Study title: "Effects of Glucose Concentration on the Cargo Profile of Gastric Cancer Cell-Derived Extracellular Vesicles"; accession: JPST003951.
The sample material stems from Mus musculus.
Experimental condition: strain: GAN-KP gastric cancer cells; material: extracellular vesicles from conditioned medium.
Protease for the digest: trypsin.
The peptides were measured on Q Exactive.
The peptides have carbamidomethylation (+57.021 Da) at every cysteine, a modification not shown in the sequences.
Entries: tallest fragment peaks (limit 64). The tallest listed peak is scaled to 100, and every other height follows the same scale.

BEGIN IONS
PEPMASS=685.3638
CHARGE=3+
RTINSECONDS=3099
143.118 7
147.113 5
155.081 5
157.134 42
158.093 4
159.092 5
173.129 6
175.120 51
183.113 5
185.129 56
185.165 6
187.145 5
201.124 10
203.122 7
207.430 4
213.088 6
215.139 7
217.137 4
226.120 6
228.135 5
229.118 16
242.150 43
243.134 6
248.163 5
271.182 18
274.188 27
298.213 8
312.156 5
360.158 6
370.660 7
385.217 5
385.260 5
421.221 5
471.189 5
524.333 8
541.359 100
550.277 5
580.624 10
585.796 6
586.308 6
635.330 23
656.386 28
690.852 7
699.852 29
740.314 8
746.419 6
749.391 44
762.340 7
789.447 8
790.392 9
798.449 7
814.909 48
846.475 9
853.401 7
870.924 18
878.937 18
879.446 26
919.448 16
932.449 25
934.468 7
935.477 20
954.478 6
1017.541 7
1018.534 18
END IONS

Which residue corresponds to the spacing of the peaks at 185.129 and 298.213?
gap=113.084; residue=leucine or isoleucine (L/I); residue mass=113.084

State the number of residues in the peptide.
The peptide has 19 residues.

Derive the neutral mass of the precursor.
Using (m/z − 1.00728) × 3, the mass is 2053.070 Da.

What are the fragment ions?
y1 +R = 175.120, y4 +PLR = 541.359, y4^2+ = 271.182, y10^2+ = 550.277, y11^2+ +A = 585.796, y12^2+ +V = 635.330, y13^2+ +E = 699.852, y14^2+ +V = 749.391, y15^2+ +M = 814.909, y16^2+ +Q = 878.937, y17^2+ +L = 935.477, b2 +AL = 185.129, b3 +L = 298.213, b6 +QMV = 656.386, y1-17 = 158.093, y4-17 = 524.333, y8-17 = 954.478, y13-18^2+ = 690.852, a2 = 157.134, int. VE-28 = 201.124, int. DP = 213.088, int. VAG = 228.135, int. VE = 229.118, int. LQ = 242.150, int. MVE = 360.158, y16^2+ isotope = 879.446

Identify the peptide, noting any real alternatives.
ALLQMVEVAGAAEDDPLRR - almost certain, 99%

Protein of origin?
Anion exchange protein 2 (Slc4a2, P13808), residues 655 to 673.

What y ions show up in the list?
y1, y4, y10, y11, y12, y13, y14, y15, y16 and y17.

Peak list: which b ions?
b2, b3 and b6.

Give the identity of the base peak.
The identity of the m/z 541.359 peak is y4: the last 4 residues (PLRR), charge 1+.